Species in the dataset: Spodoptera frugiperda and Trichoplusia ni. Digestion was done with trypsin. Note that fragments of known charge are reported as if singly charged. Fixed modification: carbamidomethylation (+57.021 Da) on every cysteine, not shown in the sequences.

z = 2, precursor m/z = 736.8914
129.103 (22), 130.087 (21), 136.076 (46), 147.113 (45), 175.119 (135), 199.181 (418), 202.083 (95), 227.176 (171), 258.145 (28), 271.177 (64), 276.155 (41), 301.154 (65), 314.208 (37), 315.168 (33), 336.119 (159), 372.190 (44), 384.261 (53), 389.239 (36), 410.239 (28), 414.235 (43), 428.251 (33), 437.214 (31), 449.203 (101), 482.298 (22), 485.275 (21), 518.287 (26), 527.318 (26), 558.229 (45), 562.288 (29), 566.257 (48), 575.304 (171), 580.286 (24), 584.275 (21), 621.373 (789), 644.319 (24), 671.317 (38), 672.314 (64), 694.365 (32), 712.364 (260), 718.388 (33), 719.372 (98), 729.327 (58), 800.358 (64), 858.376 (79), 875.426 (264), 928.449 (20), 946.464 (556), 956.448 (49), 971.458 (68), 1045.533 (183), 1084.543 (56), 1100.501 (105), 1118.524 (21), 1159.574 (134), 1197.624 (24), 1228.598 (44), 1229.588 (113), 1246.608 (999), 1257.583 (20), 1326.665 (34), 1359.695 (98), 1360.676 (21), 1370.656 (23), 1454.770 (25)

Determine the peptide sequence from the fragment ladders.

The uncharged mass of the precursor at m/z 736.8914 (2+) is 1471.768 Da.

y-ion ladder, read starting at the C-terminus, from H2O plus a proton (19.018):
y1 147.113: +128.095 = K
y2 276.155: +129.042 = E
y3 389.239: +113.084 = L/I
y4 518.287: +129.048 = E
y5 575.304: +57.017 = G
y6 712.364: +137.060 = H
y7 875.426: +163.062 = Y
y8 946.464: +71.038 = A
y9 1045.533: +99.069 = V
y10 1159.574: +114.041 = N
y11 1246.608: +87.034 = S
y12 1359.695: +113.087 = L/I
From the end of the y ladder to the whole peptide (MH+): 113.08 = L/I

From a start of one proton (1.007), the b ions read from the N-terminal end:
b2 227.176: +226.169 = a mass that would fit L/I + L/I
b3 314.208: +87.032 = S
b4 428.251: +114.043 = N
b5 527.318: +99.067 = V
b 1084.543: +557.225 = an unresolved gap
b 1197.624: +113.081 = L/I
b 1326.665: +129.041 = E
Subtract the last b ion from the whole peptide (MH+, less water): 128.10 = K

The sequence assigned to this spectrum is IISNVAYHGELEK, and its computed mass is 1471.767 Da. The steps do not tell L from I, so the letters chosen there are not shown by the ladders.

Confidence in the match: firm
Fragment annotation:
129.103,y1-H2O
130.087,y1-NH3
136.076,imm(Y)
147.113,y1
199.181,a2
202.083,internal SN
227.176,b2
258.145,y2-H2O
276.155,y2
314.208,b3
315.168,internal ISN
372.190,internal SNVA
389.239,y3
410.239,b4-H2O
414.235,internal ISNV
428.251,b4
437.214,internal HGEL
518.287,y4
527.318,b5
575.304,y5
580.286,y10^2
712.364,y6
875.426,y7
928.449,y8-H2O
946.464,y8
1045.533,y9
1084.543,b10
1159.574,y10
1197.624,b11
1228.598,y11-H2O
1229.588,y11-NH3
1246.608,y11
1326.665,b12
1359.695,y12